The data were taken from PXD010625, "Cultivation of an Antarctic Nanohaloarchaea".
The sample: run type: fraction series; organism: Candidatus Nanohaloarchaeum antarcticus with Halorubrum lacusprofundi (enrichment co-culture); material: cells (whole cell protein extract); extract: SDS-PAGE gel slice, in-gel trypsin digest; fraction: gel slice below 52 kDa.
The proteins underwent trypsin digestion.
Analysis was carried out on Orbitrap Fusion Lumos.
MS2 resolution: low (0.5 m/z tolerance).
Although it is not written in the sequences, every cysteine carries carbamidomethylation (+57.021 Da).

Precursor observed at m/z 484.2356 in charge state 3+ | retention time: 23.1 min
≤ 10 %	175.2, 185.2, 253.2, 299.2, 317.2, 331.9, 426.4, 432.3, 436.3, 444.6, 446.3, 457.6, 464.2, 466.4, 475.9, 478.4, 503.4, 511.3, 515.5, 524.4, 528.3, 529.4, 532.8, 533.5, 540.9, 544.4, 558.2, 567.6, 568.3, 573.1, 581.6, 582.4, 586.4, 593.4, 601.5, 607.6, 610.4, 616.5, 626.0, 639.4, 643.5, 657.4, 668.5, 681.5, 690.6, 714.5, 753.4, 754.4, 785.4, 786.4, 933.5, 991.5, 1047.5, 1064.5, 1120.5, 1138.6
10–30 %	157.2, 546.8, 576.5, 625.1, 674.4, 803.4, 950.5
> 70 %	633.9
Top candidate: AIDSNFEQNREK
Confidence: 0.99
PTMs: none
Calculated monoisotopic mass: 1449.6848 Da
Mass error: +0.1 ppm
Share of listed intensity explained: 67%
Stretches of unproven order: Q8-N9, R10-K12
Peak assignments: 432.3 is y3, 674.4 is y5, 803.4 is y6, 950.5 is y7, 475.9 is y7++, 1064.5 is y8, 532.8 is y8++, 576.5 is y9++, 633.9 is y10++, 690.6 is y11++, 185.2 is b2, 528.3 is y4-H2O, 657.4 is y5-NH3, 785.4 is y6-H2O, 933.5 is y7-NH3, 1047.5 is y8-NH3, 625.1 is y10-H2O++, 157.2 is a2, 786.4 is y6-H2O M+1